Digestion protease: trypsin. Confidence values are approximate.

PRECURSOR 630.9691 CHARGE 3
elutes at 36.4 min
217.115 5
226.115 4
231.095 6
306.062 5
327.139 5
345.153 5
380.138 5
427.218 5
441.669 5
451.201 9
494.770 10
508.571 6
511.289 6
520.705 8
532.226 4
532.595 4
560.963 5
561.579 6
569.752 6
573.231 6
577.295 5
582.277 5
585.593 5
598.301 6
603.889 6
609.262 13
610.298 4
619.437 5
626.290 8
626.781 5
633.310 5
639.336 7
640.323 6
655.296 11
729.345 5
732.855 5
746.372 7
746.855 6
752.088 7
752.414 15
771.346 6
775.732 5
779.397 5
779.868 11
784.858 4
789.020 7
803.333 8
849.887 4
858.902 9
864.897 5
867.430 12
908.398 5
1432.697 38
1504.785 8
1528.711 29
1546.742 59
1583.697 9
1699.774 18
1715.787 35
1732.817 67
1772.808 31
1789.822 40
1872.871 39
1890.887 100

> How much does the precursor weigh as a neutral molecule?
By the relation M = (m/z − 1.00728) × 3, M is 1889.885 Da.

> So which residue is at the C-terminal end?
It is lysine (K).

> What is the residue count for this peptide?
Residues: 16.

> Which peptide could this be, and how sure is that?
TGWNNENSHVIEYSLK
Match confidence: firm
Not ruled out: nothing close

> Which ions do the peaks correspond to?
327.14: b3-H2O
345.15: b3
494.77: y8(2+)
520.71: b9(2+)
573.23: b5
626.78: b11(2+)
639.34: y5
752.41: y6
1432.70: y12
1528.71: y13-H2O
1546.74: y13
1715.79: y14-NH3
1732.82: y14
1772.81: y15-NH3
1789.82: y15
1890.89: p